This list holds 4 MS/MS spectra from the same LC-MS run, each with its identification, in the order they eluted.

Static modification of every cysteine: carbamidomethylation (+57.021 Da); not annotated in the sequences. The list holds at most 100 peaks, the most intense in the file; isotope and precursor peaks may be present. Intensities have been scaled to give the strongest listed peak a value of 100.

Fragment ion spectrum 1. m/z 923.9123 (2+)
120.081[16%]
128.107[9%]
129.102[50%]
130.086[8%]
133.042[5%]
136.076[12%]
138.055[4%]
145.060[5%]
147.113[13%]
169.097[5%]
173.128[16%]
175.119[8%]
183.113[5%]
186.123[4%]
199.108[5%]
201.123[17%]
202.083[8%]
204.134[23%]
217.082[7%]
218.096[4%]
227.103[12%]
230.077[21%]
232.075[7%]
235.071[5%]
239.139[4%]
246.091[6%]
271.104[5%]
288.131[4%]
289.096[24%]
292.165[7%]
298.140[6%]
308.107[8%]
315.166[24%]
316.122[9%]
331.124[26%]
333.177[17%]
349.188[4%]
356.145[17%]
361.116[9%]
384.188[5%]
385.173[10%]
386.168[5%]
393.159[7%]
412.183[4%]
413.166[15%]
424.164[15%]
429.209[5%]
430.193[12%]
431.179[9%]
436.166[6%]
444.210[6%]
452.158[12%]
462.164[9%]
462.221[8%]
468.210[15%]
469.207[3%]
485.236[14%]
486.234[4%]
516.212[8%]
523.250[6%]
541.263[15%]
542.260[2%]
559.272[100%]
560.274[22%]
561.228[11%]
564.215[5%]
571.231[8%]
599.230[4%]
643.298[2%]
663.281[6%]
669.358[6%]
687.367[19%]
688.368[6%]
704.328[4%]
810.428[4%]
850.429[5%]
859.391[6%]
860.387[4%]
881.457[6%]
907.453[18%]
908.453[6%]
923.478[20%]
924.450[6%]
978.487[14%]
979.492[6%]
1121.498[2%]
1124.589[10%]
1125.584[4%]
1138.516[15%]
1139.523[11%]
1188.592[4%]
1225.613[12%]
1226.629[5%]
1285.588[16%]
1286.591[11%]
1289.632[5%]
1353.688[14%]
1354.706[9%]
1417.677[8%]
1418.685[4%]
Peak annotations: [(147.113, "y1 +K"), (204.134, "y2 +G"), (333.177, "y3 +E"), (462.221, "y4 +E"), (559.272, "y5 +P"), (687.367, "y6 +K"), (850.429, "y7 +Y"), (907.453, "y8 +G"), (978.487, "y9 +A"), (1138.516, "y10 +C"), (1285.588, "y11 +F"), (643.298, "y11^2"), (201.123, "b2 +VT"), (430.193, "b4 +DN"), (561.228, "b5 +M"), (129.102, "y1-H2O"), (130.086, "y1-NH3"), (186.123, "y2-H2O"), (315.166, "y3-H2O"), (444.210, "y4-H2O"), (541.263, "y5-H2O"), (669.358, "y6-H2O"), (1121.498, "y10-NH3"), (183.113, "b2-H2O"), (298.140, "b3-H2O"), (412.183, "b4-H2O"), (413.166, "b4-NH3"), (173.128, "a2"), (199.108, "PE-CO internal"), (202.083, "DN-CO internal"), (217.082, "TD internal"), (218.096, "NM-CO internal"), (227.103, "PE internal"), (230.077, "DN internal"), (232.075, "CA internal"), (246.091, "NM internal"), (289.096, "CAG internal"), (292.165, "YK internal"), (308.107, "FC internal"), (331.124, "TDN internal"), (349.188, "GYK internal"), (356.145, "PEE internal"), (361.116, "DNM internal"), (393.159, "NMF internal"), (436.166, "FCAG internal"), (452.158, "CAGY internal"), (462.164, "TDNM internal"), (120.081, "immonium F"), (133.042, "immonium C(cam)"), (136.076, "immonium Y"), (560.274, "y5+i"), (688.368, "y6+i"), (908.453, "y8+i"), (979.492, "y9+i"), (1139.523, "y10+i"), (1286.591, "y11+i")]
Interpretation: VTDNMFCAGYKPEEGK at M+1, 99%
Stretches of unproven order: V1-T2, D3-N4

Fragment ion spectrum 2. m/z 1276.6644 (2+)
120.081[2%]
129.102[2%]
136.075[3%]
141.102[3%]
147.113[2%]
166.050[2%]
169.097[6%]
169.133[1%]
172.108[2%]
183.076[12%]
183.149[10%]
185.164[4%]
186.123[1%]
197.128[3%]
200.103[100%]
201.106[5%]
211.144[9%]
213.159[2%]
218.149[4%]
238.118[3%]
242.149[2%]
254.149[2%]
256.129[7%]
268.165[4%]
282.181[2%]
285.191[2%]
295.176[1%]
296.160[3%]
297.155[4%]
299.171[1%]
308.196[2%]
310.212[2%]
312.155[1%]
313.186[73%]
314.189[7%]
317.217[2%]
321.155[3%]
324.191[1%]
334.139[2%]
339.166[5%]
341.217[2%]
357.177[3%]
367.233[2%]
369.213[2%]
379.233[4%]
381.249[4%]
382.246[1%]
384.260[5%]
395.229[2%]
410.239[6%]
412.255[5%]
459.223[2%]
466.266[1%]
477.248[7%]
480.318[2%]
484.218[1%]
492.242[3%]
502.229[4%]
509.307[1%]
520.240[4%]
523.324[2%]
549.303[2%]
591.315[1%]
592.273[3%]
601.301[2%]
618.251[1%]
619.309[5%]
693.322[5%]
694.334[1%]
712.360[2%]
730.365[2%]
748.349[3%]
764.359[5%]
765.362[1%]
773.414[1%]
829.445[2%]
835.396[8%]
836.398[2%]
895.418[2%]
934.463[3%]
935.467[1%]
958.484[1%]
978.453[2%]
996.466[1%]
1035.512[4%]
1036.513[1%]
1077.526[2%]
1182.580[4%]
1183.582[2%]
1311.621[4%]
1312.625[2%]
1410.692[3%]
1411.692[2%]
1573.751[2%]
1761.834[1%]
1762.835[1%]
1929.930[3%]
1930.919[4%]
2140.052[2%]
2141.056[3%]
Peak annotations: [(147.113, "y1 +K"), (218.149, "y2 +A"), (317.217, "y3 +V"), (477.248, "y4 +C"), (592.273, "y5 +D"), (693.322, "y6 +T"), (764.359, "y7 +A"), (835.396, "y8 +A"), (934.463, "y9 +V"), (1035.512, "y10 +T"), (1182.580, "y11 +F"), (1311.621, "y12 +E"), (1410.692, "y13 +V"), (1573.751, "y14 +Y"), (1761.834, "y16 +ST"), (1929.930, "y18 +PA"), (2140.052, "y20 +PL"), (200.103, "b2 +AQ"), (313.186, "b3 +L"), (412.255, "b4 +V"), (509.307, "b5 +P"), (129.102, "y1-H2O"), (183.076, "b2-NH3"), (295.176, "b3-H2O"), (296.160, "b3-NH3"), (395.229, "b4-NH3"), (172.108, "a2"), (285.191, "a3"), (384.260, "a4"), (141.102, "PA-CO internal"), (169.097, "PA internal"), (169.133, "VP-CO internal"), (183.149, "PL-CO internal"), (185.164, "LV-CO internal"), (197.128, "VP internal"), (211.144, "PL internal"), (213.159, "LV internal"), (238.118, "PAS-H2O internal"), (242.149, "QL internal"), (256.129, "PAS internal"), (282.181, "LPA internal"), (308.196, "PLP internal"), (310.212, "LVP internal"), (341.217, "QLV internal"), (357.177, "PAST internal"), (369.213, "LPAS internal"), (379.233, "PLPA internal"), (466.266, "PLPAS internal"), (520.240, "PASTY internal"), (619.309, "PASTYV internal"), (120.081, "immonium F"), (136.075, "immonium Y"), (201.106, "b2+i"), (314.189, "b3+i"), (765.362, "y7+i"), (836.398, "y8+i"), (935.467, "y9+i"), (1036.513, "y10+i"), (1183.582, "y11+i"), (1312.625, "y12+i"), (1411.692, "y13+i"), (1762.835, "y16+i"), (1930.919, "y18+i"), (2141.056, "y20+i")]
Interpretation: AQLVPLPASTYVEFTVAATDCVAK at M+1, 99%
Stretches of unproven order: A1-Q2, P7-A8, S9-T10

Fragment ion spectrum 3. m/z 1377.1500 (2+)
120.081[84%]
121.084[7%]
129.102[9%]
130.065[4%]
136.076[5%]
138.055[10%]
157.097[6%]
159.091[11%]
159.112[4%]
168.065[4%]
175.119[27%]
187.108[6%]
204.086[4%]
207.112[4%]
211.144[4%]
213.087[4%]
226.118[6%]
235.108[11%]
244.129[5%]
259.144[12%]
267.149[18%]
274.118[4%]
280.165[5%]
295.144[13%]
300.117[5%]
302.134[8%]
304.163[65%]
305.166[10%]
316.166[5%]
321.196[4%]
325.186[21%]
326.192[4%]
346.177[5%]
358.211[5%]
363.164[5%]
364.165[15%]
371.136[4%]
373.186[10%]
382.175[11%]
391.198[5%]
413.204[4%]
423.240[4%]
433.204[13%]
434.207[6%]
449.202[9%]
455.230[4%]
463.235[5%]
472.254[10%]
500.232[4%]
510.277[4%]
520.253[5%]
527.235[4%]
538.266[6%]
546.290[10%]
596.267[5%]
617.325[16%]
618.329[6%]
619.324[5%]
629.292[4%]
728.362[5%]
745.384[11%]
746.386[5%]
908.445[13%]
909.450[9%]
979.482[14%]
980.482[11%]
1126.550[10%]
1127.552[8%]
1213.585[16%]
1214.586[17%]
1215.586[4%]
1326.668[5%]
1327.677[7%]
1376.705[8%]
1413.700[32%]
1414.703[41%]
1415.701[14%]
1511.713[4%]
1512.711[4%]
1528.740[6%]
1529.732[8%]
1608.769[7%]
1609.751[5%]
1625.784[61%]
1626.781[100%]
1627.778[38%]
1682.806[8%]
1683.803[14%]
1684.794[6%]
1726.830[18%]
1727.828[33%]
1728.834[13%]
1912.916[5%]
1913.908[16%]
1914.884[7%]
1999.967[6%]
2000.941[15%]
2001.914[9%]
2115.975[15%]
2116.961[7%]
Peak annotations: [(175.119, "y1 +R"), (433.204, "y3 +EE"), (546.290, "y4 +L"), (617.325, "y5 +A"), (745.384, "y6 +Q"), (908.445, "y7 +Y"), (979.482, "y8 +A"), (1126.550, "y9 +F"), (1213.585, "y10 +S"), (1326.668, "y11 +L"), (1413.700, "y12 +S"), (1528.740, "y13 +D"), (1625.784, "y14 +P"), (1726.830, "y15 +T"), (1912.916, "y16 +W"), (157.097, "b2 +GV"), (304.163, "b3 +F"), (538.266, "b5 +FS"), (728.362, "y6-NH3"), (1511.713, "y13-NH3"), (1608.769, "y14-NH3"), (520.253, "b5-H2O"), (619.324, "b6-H2O"), (129.102, "a2"), (159.112, "SV-CO internal"), (187.108, "SV internal"), (207.112, "FS-CO internal"), (213.087, "PD internal"), (235.108, "FS internal"), (267.149, "FF-CO internal"), (274.118, "SW internal"), (295.144, "FF internal"), (300.117, "PDS internal"), (302.134, "SVD internal"), (363.164, "AYQ internal"), (364.165, "FFS-H2O internal"), (382.175, "FFS internal"), (413.204, "PDSL internal"), (434.207, "AYQA internal"), (449.202, "FSVD internal"), (500.232, "PDSLS internal"), (120.081, "immonium F"), (136.076, "immonium Y"), (159.091, "immonium W"), (121.084, "immonium F+i"), (305.166, "b3+i"), (618.329, "y5+i"), (746.386, "y6+i"), (909.450, "y7+i"), (980.482, "y8+i"), (1127.552, "y9+i"), (1214.586, "y10+i"), (1215.586, "y10+2i"), (1327.677, "y11+i"), (1414.703, "y12+i"), (1415.701, "y12+2i"), (1512.711, "y13-NH3+i"), (1529.732, "y13+i"), (1626.781, "y14+i"), (1627.778, "y14+2i"), (1727.828, "y15+i"), (1728.834, "y15+2i"), (1913.908, "y16+i")]
Interpretation: GVFFSVDSWTPDSLSFAYQALEER at M+2, 90%; GVFSFVDSWTPDSLSFAYQALEER at M+2, 5%
Stretches of unproven order: G1-V2, F4-S5, V6-S8

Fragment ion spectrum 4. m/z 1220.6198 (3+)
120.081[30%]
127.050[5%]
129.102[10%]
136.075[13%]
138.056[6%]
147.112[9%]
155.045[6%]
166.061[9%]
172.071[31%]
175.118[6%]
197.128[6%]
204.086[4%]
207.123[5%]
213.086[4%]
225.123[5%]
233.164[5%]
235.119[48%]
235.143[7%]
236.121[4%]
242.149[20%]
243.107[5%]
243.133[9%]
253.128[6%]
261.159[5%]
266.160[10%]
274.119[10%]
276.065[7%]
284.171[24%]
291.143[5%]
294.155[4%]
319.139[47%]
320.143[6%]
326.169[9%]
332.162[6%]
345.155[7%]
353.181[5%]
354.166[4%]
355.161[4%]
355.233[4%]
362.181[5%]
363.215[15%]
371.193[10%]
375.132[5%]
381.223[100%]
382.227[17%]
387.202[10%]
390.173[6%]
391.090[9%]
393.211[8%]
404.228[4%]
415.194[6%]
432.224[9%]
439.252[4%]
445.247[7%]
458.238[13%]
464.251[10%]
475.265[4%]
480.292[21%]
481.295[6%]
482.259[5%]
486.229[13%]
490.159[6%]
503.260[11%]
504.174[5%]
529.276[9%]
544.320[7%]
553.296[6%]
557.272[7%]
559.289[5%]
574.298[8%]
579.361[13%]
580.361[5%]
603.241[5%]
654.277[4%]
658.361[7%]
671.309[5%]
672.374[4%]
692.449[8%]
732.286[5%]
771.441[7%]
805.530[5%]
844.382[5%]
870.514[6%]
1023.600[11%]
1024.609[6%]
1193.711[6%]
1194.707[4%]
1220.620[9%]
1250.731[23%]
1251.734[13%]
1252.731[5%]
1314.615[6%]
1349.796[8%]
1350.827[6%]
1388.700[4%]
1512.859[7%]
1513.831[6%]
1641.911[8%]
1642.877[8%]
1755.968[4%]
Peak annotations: [(147.112, "y1 +K"), (284.171, "y2 +H"), (381.223, "y3 +P"), (480.292, "y4 +V"), (579.361, "y5 +V"), (692.449, "y6 +I"), (805.530, "y7 +L"), (1023.600, "y9 +SM"), (1193.711, "y11 +GI"), (1250.731, "y12 +G"), (1349.796, "y13 +V"), (1512.859, "y14 +Y"), (1641.911, "y15 +E"), (172.071, "b2 +GN"), (319.139, "b3 +F"), (432.224, "b4 +L"), (503.260, "b5 +A"), (574.298, "b6 +A"), (129.102, "y1-H2O"), (266.160, "y2-H2O"), (363.215, "y3-H2O"), (155.045, "b2-NH3"), (415.194, "b4-NH3"), (486.229, "b5-NH3"), (557.272, "b6-NH3"), (671.309, "b7-NH3"), (291.143, "a3"), (404.228, "a4"), (475.265, "a5"), (197.128, "VP internal"), (207.123, "PH-CO internal"), (225.123, "EL-H2O internal"), (233.164, "FL-CO internal"), (235.119, "PH internal"), (242.149, "LQ internal"), (243.133, "EL internal"), (261.159, "FL internal"), (276.065, "DC internal"), (332.162, "ISM internal"), (353.181, "QEL-H2O internal"), (355.233, "LQL internal"), (371.193, "QEL internal"), (375.132, "CDV internal"), (391.090, "DCD internal"), (445.247, "ISML internal"), (490.159, "DCDV internal"), (504.174, "LDCD internal"), (120.081, "immonium F"), (136.075, "immonium Y"), (236.121, "PH internal+i"), (320.143, "b3+i"), (382.227, "y3+i"), (481.295, "y4+i"), (580.361, "y5+i"), (1024.609, "y9+i"), (1194.707, "y11+i"), (1251.734, "y12+i"), (1252.731, "y12+2i")]
Interpretation: GNFLAANDQELDCDVLQLEYVGGISMLIVVPHK at M+2, 98%
Stretches of unproven order: G1-N2, N7-L18, G23-I24, S25-M26

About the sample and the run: The protease used was trypsin. The data come from Q Exactive.